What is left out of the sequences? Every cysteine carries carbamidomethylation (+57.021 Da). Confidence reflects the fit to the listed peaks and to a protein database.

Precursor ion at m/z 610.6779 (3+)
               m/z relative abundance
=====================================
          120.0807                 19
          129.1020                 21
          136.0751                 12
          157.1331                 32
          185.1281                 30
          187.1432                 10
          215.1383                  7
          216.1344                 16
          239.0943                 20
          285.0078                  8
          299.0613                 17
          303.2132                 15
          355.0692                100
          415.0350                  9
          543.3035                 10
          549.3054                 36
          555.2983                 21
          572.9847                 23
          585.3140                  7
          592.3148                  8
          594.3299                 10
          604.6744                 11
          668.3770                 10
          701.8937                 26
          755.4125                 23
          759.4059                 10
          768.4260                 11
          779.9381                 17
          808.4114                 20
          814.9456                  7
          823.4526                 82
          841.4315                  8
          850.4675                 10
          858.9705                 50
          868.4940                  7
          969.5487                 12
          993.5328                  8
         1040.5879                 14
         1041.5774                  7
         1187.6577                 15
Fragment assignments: y(2) = 303.2132, y(4) = 555.2983, y(5) = 668.3770, y(6) = 755.4125, y(7) = 868.4940, y(8) = 969.5487, y(9) = 1040.5879, y(10) = 1187.6577, y(10)^2 = 594.3299, y(12)^2 = 701.8937, y(14)^2 = 779.9381, y(15)^2 = 823.4526, y(15)^3 = 549.3054, y(16)^2 = 858.9705, y(16)^3 = 572.9847, b(2) = 185.1281, y(1)-H2O = 129.1020, y(15)-NH3^2 = 814.9456, y(16)-NH3^2 = 850.4675, a(2) = 157.1331, prec-H2O^3 = 604.6744, internal TL-CO = 187.1432, internal TL = 215.1383, internal SK = 216.1344, F immonium = 120.0807
Candidate peptides: {"IASGVSKFATLSLHDRK": 0.99}
PTMs: none
Molecular formula: C81H136N24O24
Monoisotopic mass: 1829.0159 Da
Error: -2.2 ppm
Share of listed intensity explained: 67%
Backbone bonds with an ion: 12 of 16
Protein: WD repeat-containing protein 20 (WDR20, Q8TBZ3)
Position in protein: 454-470
Protein's organism: Homo sapiens
Precursor neutral mass: 1829.012 Da
Order taken from the database: G4-V5, S6-K7, H14-D15, R16-K17

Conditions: Organism: Homo sapiens. Note that fragmentation was by HCD.